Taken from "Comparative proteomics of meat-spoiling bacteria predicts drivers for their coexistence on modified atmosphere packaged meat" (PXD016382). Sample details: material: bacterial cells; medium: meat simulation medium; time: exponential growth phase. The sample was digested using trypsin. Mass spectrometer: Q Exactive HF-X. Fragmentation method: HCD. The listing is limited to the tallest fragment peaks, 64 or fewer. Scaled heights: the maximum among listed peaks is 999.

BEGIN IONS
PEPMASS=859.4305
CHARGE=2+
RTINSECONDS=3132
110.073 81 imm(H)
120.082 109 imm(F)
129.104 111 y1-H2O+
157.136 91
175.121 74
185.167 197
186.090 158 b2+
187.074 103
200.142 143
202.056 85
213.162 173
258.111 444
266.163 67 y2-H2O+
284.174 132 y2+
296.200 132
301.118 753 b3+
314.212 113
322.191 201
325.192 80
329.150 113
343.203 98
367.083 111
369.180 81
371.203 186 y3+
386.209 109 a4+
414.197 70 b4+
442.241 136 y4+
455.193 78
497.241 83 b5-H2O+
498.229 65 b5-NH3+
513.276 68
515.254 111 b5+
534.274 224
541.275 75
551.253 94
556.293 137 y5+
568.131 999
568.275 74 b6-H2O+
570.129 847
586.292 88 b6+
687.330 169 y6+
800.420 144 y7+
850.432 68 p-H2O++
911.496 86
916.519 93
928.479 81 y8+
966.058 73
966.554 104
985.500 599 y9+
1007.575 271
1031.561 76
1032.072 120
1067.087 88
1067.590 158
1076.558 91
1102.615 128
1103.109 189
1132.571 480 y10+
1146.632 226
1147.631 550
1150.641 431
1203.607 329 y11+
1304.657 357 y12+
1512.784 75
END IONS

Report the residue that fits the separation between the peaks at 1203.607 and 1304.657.
The match is threonine (T): gap 101.050, residue mass 101.048.

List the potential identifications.
ANDLTAFGQLMNASHK
Confidence in the match: 99%
Could also be: none